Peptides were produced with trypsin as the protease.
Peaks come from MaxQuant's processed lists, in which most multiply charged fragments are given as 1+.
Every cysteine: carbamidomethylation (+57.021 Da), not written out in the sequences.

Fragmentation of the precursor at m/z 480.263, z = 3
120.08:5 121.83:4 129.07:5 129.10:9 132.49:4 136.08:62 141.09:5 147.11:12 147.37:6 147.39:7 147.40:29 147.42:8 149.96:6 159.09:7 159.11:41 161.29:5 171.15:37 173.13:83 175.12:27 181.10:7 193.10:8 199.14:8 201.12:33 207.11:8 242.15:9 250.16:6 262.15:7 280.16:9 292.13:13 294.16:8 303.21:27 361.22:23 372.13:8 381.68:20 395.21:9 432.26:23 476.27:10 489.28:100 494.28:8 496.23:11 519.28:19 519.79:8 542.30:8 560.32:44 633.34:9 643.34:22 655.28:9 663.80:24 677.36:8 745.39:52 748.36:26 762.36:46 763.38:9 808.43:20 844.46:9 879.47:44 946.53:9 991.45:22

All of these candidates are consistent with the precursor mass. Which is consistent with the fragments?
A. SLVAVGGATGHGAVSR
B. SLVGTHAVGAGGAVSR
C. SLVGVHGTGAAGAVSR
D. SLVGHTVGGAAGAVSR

D
Totals of matched b and y ions: 6 for A, 7 for B, 10 for C and 12 for D.

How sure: 0.99
What each peak is:
175.12,y1 +R
262.15,y2 +S
361.22,y3 +V
432.26,y4 +A
489.28,y5 +G
560.32,y6 +A
745.39,y9 +GGA
844.46,y10 +V
201.12,b2 +SL
494.28,b5 +VGH
808.43,b9
879.47,b10 +A
542.30,y6-H2O
476.27,b5-H2O
173.13,a2
129.07,internal GA
294.16,internal VGH